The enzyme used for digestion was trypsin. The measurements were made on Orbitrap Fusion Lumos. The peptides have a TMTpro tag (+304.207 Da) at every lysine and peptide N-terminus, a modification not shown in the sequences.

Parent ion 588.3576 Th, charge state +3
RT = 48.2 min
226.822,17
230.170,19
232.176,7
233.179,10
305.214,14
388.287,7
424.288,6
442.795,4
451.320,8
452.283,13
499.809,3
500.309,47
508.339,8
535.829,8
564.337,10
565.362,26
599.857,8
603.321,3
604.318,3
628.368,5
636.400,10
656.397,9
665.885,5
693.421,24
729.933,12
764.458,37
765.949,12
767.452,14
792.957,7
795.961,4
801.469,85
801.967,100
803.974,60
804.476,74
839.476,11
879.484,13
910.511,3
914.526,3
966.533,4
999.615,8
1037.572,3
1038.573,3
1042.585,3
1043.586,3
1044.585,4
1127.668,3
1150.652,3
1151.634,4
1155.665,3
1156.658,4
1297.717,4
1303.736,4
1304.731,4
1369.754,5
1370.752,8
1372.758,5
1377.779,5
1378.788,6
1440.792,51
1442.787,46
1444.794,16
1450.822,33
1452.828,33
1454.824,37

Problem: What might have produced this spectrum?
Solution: FKDAGAGGK (prob. 99%)

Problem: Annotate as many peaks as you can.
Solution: tag ion 305.214, a1 424.288, b2 2+ 442.795, y1 451.320, b1 452.283, b3 2+ 500.309, y2 508.339, b4 2+ 535.829, b5 2+ 564.337, y3 565.362, b6 2+ 599.857, b7 2+ 628.368, y4 636.400, y8 2+ 656.397, y5 693.421, y6 764.458, y7 879.484, b3 999.615, b5 1127.668

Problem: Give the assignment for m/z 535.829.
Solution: Peak at m/z 535.829, assigned b4 2+: the first 4 residues (FKDA), charge 2+.

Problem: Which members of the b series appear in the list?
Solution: b1, b2, b3, b4, b5, b6 and b7.

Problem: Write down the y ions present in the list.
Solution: y1, y2, y3, y4, y5, y6, y7 and y8.

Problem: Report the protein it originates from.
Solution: Hypothetical abductin-like protein (Bd0834, Q6MPL5), residues 551 to 559.